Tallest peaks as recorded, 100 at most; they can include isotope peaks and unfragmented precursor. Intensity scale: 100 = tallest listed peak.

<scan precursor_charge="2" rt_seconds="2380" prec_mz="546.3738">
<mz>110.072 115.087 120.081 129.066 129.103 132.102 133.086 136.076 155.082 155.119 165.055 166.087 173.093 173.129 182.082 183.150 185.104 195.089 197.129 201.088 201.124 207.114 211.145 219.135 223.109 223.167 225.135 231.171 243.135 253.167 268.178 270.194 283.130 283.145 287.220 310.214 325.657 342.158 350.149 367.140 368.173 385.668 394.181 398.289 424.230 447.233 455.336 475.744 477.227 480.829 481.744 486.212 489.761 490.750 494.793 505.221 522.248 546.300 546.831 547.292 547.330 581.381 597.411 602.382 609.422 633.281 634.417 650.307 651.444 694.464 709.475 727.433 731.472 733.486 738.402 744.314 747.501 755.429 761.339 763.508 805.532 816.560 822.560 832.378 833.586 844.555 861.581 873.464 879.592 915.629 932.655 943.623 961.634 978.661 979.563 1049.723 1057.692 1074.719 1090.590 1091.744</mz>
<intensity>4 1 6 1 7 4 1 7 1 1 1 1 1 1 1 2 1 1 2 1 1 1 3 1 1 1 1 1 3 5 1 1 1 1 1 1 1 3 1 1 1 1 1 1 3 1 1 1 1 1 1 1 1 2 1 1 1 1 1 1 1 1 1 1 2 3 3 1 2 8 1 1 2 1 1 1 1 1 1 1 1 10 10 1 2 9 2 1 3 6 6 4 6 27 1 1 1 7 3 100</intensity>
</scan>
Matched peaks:
132.102 → y1
231.171 → y2
253.167 → b2-NH3
270.194 → b2
310.214 → internal PLV
398.289 → b3
480.829 → b8++
597.411 → y5
634.417 → b5-NH3
651.444 → b5
694.464 → y6
731.472 → b6-NH3
805.532 → y7-NH3
822.560 → y7
833.586 → a7
844.555 → b7-NH3
861.581 → b7
943.623 → b8-NH3
961.634 → y8-NH3
978.661 → y8
1091.744 → precursor
Best match: LRKPRPLVL (confidence 99%)
Formula: C51H94N16O10; Explained intensity: 60%; Bond coverage: 7 of 8; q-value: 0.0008; From protein: 2'-5'-oligoadenylate synthase 3 (OAS3, Q9Y6K5); Organism: Homo sapiens; Observed mass: 1090.733 Da

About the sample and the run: Taxonomy: Homo sapiens. Sample details: material: lung tumor tissue; clinical group: non-small cell lung carcinoma; extract: MHC class I immunoprecipitation (W6/32), eluted peptides. Keep in mind that nobody digested this sample with a protease before measuring it. Spectra were acquired on orbitrap.